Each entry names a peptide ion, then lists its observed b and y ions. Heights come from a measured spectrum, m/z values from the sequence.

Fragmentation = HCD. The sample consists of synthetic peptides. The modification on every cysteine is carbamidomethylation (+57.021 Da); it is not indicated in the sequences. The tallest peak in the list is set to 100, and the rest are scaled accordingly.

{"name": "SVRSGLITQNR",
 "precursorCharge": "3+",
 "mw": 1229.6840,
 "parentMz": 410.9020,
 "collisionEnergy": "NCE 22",
 "mass": [518.268,600.346,417.220,713.430,259.638,631.352,289.162,316.180,407.743,522.799,300.677,487.262,357.219,175.119,209.114,814.478],
 "intensity": [100,92,29,21,20,11,9,8,8,6,5,5,3,1,1,1],
 "label": ["y4","b6","y3","b7","y4++","y5","y2","y5++","b8++","y9++","b6++","b5","b7++","y1","y3++","b8"]}

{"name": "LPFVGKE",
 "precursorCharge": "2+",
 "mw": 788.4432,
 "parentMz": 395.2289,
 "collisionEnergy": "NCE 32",
 "mass": [338.687,579.314,333.177,432.245,676.366,148.060,276.155,211.144,358.213],
 "intensity": [100,74,70,64,30,25,24,13,4],
 "label": ["y6++","y5","y3","y4","y6","y1","y2","b2","b3"]}

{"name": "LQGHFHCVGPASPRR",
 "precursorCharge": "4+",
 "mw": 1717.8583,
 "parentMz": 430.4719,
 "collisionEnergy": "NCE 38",
 "mass": [175.119,500.261,568.791,370.712,642.325,342.201,420.246,740.416,683.395,428.273,515.305,839.485,379.530,586.342,999.515,242.150,474.239,710.854,214.640,428.552,436.230,293.675,299.171,493.246,739.365],
 "intensity": [100,84,73,72,55,41,38,36,25,22,15,15,13,12,12,9,9,7,6,3,3,2,2,2,2],
 "label": ["y1","y9++","y10++","y7++","y11++","y6++","y8++","y7","y6","y3","y4","y8","y10+++","y5","y9","b2","y12+++","y12++","y3++","y11+++","b4","y5++","b3","y13+++","y13++"]}

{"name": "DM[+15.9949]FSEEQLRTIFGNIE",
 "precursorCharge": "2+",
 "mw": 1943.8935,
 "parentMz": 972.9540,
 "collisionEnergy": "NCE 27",
 "mass": [263.070,261.145,579.277,899.427,949.510,410.138,842.885,1366.631,627.277,497.170,1062.594,1152.499,757.353,996.398,755.255,785.864,1190.653,683.819,883.314,148.060,375.187,626.213,1253.547,1319.695,576.753,692.361,768.389,793.409,841.923,1448.738,1513.699],
 "intensity": [100,66,47,47,41,40,31,25,20,19,17,16,13,13,11,11,11,10,10,9,9,8,8,8,5,5,5,5,4,2,2],
 "label": ["b2","y2","y5","b15++","y8","b3","b14++","b11","b10++","b4","y9","b9","b12++","b8","b6","b13++","y10","b11++","b7","y1","y3","b5","b10","y11","b9++","y6","y13++","y7","y14++","y12","b12"]}

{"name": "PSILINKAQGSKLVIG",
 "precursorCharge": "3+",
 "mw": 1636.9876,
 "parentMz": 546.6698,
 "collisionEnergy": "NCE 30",
 "mass": [185.092,670.917,189.123,298.176,770.975,614.375,411.260,727.459,675.909,725.443,557.833,872.520,524.344,419.263,801.483,483.293,500.811,638.387,1114.658,288.192,766.482],
 "intensity": [100,64,61,59,57,45,41,35,33,29,21,19,15,11,11,8,7,7,7,5,5],
 "label": ["b2","y13++","y2","b3","y15++","y12++","b4","y14++","b13++","b14++","y11++","y9","b5","b8++","y8","b9++","y10++","b6","y11","y3","b7"]}

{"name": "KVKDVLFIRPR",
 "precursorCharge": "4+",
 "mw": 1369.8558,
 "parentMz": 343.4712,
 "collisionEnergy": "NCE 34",
 "mass": [344.716,401.258,508.306,450.793,271.182,272.172,175.119,572.353,228.171,315.204,428.273,381.905,541.357,688.425,214.640,236.150,414.928,471.293,801.509],
 "intensity": [100,72,26,22,16,15,13,9,7,4,4,3,3,3,2,1,1,1,1],
 "label": ["y5++","y6++","y8++","y7++","y4++","y2","y1","y9++","b2","b8+++","y3","y9+++","y4","y5","y3++","b4++","y10+++","b4","y6"]}

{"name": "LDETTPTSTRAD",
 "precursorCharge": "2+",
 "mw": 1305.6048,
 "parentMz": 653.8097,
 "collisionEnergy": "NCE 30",
 "mass": [747.363,848.411,229.118,949.458,358.161,374.185,1078.501,459.209,549.263,424.709,650.310,1193.528,560.256,361.183,462.231],
 "intensity": [100,21,18,14,10,10,7,6,5,4,4,4,3,2,2],
 "label": ["y7","y8","b2","y9","b3","y7++","y10","b4","y5","y8++","y6","y11","b5","y3","y4"]}

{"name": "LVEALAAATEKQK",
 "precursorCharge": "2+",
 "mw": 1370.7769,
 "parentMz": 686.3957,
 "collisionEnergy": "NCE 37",
 "mass": [846.468,213.160,775.431,342.202,413.239,1159.632,704.394,403.266,959.552,1030.589,633.357,275.171,532.309,147.113,580.320,480.280,526.324,597.361,388.219,515.798,629.854],
 "intensity": [100,94,70,49,48,47,46,41,40,31,28,15,15,10,9,6,3,3,2,2,2],
 "label": ["y8","b2","y7","b3","b4","y11","y6","y3","y9","y10","y5","y2","y4","y1","y11++","y9++","b5","b6","y7++","y10++","y12++"]}

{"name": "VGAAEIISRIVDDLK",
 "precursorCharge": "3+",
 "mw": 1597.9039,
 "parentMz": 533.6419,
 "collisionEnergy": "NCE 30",
 "mass": [750.425,721.914,260.197,686.396,650.877,157.097,375.224,586.356,147.113,228.134,529.814,1058.620,299.171,473.272,490.251,741.414,945.536,428.214,589.319,702.403,1010.599],
 "intensity": [100,31,26,24,18,16,10,10,8,8,4,3,2,2,2,2,2,1,1,1,1],
 "label": ["y14++","y13++","y2","y12++","y11++","b2","y3","y10++","y1","b3","y9++","y9","b4","y8++","y4","b8","y8","b5","y5","y6","b10"]}

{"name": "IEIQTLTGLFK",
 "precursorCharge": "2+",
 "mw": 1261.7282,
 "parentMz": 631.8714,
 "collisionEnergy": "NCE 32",
 "mass": [243.134,779.466,1020.609,907.525,565.334,678.419,464.287,294.181,1149.651,356.218,147.113,407.265,510.808,585.324,856.477],
 "intensity": [100,61,48,38,24,19,16,14,13,7,5,4,2,2,1],
 "label": ["b2","y7","y9","y8","y5","y6","y4","y2","y10","b3","y1","y3","y9++","b5","b8"]}

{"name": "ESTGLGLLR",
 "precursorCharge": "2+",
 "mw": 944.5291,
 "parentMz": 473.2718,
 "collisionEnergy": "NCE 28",
 "mass": [458.309,628.414,571.393,729.462,288.203,175.119,401.287,365.235,217.082,286.200,816.494,375.151],
 "intensity": [100,25,15,14,13,8,8,6,5,3,3,1],
 "label": ["y4","y6","y5","y7","y2","y1","y3","y7++","b2","y5++","y8","b4"]}

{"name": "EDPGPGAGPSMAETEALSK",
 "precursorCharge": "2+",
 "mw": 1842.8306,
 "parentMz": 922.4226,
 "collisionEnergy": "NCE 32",
 "mass": [800.388,723.351,1220.583,1163.561,234.145,751.861,624.262,418.266,848.436,347.229,1348.641,648.356,1291.620,1445.694,147.113,777.399,681.284,245.077,547.309,582.284,979.477,1066.509,1502.716],
 "intensity": [100,59,44,26,23,15,12,10,10,9,9,7,7,7,6,6,4,3,2,2,2,2,2],
 "label": ["y17++","y15++","y12","y11","y2","y16++","b7","y4","y8","y3","y14","y6","y13","y15","y1","y7","b8","b2","y5","y11++","y9","y10","y16"]}

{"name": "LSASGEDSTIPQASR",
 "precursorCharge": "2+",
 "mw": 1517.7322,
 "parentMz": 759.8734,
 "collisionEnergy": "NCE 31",
 "mass": [558.299,974.490,1160.554,859.463,1247.586,772.431,671.383,1103.533,201.123,1318.623,333.188,262.151,175.119,359.193,461.247,1405.655,660.284,848.363,272.160,545.257],
 "intensity": [100,24,19,17,16,11,10,8,7,7,5,4,3,3,3,3,2,2,1,1],
 "label": ["y5","y9","y11","y8","y12","y7","y6","y10","b2","y13","y3","y2","y1","b4","y4","y14","b7","b9","b3","b6"]}